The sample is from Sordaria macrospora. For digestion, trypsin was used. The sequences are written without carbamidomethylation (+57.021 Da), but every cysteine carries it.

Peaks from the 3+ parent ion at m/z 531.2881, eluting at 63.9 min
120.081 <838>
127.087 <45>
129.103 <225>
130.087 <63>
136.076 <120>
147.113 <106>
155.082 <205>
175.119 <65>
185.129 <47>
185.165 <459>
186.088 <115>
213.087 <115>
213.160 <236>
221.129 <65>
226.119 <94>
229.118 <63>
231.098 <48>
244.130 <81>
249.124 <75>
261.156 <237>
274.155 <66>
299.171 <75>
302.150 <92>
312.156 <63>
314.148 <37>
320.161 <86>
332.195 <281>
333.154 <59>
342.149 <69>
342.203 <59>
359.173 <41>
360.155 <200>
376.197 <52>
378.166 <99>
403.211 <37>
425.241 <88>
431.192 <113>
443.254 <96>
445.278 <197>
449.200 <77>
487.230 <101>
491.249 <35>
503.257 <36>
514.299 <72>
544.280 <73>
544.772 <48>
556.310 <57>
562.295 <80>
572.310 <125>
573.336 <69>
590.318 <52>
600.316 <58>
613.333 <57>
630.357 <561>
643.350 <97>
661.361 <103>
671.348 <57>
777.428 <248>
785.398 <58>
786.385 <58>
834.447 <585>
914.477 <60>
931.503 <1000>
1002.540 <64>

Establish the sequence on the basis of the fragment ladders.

In neutral form, the 3+ precursor at m/z 531.2881 has a mass of 1590.842 Da.

The y ions, taken from the C-terminus, build up from water plus a proton (19.018):
y1 147.113: +128.095 = K
y2 261.156: +114.043 = N
y3 332.195: +71.039 = A
y4 445.278: +113.083 = L/I
y5 573.336: +128.058 = Q
y6 630.357: +57.021 = G
y7 777.428: +147.071 = F
y8 834.447: +57.019 = G
y9 931.503: +97.056 = P
y10 1002.540: +71.037 = A
Remaining mass between the last y ion and MH+: 589.31 = a gap (residues unknown)

b ions in order from the N-terminus, measured from a proton (1.007):
b2 213.160: +212.153 = a mass that would fit L/I + V
b3 342.203: +129.043 = E
b4 443.254: +101.051 = T
b5 590.318: +147.064 = F
b6 661.361: +71.043 = A

Putting the steps together: {212.153}ETFAPGFGQLANK. This is not a full sequence. Leu and Ile weigh the same, so both are written L.

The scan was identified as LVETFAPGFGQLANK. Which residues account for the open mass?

212.153 = LV (calculated 212.152)
Whole peptide: calculated 1590.841 Da, measured 1590.842.

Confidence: 99%
Annotation: 120.081 [F immonium], 127.087 [PG-CO internal], 129.103 [y1-H2O], 130.087 [y1-NH3], 147.113 [y1], 155.082 [PG internal], 185.129 [LA internal], 185.165 [a2], 186.088 [GQ internal], 213.087 [ET-H2O internal], 213.160 [b2], 221.129 [TF-CO internal], 226.119 [APG internal], 229.118 [VE internal], 231.098 [ET internal], 244.130 [y2-NH3], 249.124 [TF internal], 261.156 [y2], 299.171 [GQL internal], 302.150 [PGF internal], 320.161 [TFA internal], 332.195 [y3], 333.154 [FGQ internal], 342.203 [b3], 359.173 [PGFG internal], 360.155 [ETF-H2O internal], 378.166 [ETF internal], 425.241 [b4-H2O], 443.254 [b4], 445.278 [y4], 487.230 [PGFGQ internal], 556.310 [y5-NH3], 572.310 [b5-H2O], 573.336 [y5], 590.318 [b5], 600.316 [PGFGQL internal], 613.333 [y6-NH3], 630.357 [y6], 643.350 [b6-H2O], 661.361 [b6], 777.428 [y7], 834.447 [y8], 914.477 [y9-NH3], 931.503 [y9], 1002.540 [y10]